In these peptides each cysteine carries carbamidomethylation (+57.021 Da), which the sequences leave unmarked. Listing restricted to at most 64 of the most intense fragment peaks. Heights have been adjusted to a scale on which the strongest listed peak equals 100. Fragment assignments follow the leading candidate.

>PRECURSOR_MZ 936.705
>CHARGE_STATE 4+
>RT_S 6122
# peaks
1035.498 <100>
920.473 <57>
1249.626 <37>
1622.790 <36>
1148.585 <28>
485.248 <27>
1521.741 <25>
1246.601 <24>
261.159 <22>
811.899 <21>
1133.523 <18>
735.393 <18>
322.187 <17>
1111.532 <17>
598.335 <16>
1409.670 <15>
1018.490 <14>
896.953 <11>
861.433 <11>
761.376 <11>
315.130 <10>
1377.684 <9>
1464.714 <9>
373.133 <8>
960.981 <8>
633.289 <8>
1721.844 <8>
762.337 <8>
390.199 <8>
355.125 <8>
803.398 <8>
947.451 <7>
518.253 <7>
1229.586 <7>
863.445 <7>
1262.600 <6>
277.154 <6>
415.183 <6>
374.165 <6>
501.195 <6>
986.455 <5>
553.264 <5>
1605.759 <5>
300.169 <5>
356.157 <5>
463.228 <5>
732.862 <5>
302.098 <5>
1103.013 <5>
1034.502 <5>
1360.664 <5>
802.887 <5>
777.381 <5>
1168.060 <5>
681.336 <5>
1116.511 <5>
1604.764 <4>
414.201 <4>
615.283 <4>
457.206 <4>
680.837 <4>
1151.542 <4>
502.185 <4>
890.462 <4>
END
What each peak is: y2 (322.187), y3 (485.248), y4 (598.335), y5 (735.393), y6 (863.445), y7 (920.473), y8 (1035.498), y8 2+ (518.253), y9 (1148.585), y10 (1249.626), y11 (1377.684), y12 (1464.714), y12 2+ (732.862), y13 (1521.741), y13 2+ (761.376), y14 (1622.790), y14 2+ (811.899), y15 (1721.844), y15 2+ (861.433), y16 2+ (896.953), y18 2+ (960.981), y19 2+ (1018.490), y21 2+ (1111.532), y22 2+ (1168.060), b2 (261.159), b3 (390.199), b5 (633.289), b6 (762.337), b8 (947.451), b9 (1133.523), b10 (1246.601), b11 (1409.670), y11-NH3 (1360.664), y11-NH3 2+ (680.837), y14-H2O (1604.764), y14-NH3 (1605.759), y14-H2O 2+ (802.887), b5-H2O (615.283), b9-NH3 (1116.511), b10-NH3 (1229.586), b20-H2O 2+ (1103.013), int(LY) (277.154), int(WL) (300.169), int(GED) (302.098), int(DGAA) (315.130), int(ENE-H2O) (355.125), int(ENE) (373.133), int(TGSQ) (374.165), int(IN(deam)GQ) (414.201), int(LGED) (415.183), y11-NH3 2+ isotope (681.336)
Peptide call: FIENEEGKWLYLGEDGAAVTGSQTIN(deam)GQHLYFR (prob. 0.99)
Modified residues: deamidation on N26 | Molecular formula: C169H247N43O54 | Calculated monoisotopic mass: 3742.7904 Da | Intensity explained: 91% | Cleavages seen: 26 of 32 | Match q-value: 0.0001 | Species: Streptococcus mutans | Residues whose order the peaks leave open: F1-I2, N4-E5, G7-K8, G13-E14, G16-A17, F32-R33

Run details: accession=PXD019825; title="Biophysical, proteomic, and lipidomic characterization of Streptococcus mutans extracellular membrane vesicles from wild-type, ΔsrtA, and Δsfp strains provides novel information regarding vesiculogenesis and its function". In terms of species, the sample is from Streptococcus mutans serotype C. Digestion enzyme: trypsin. Instrument: Q Exactive HF.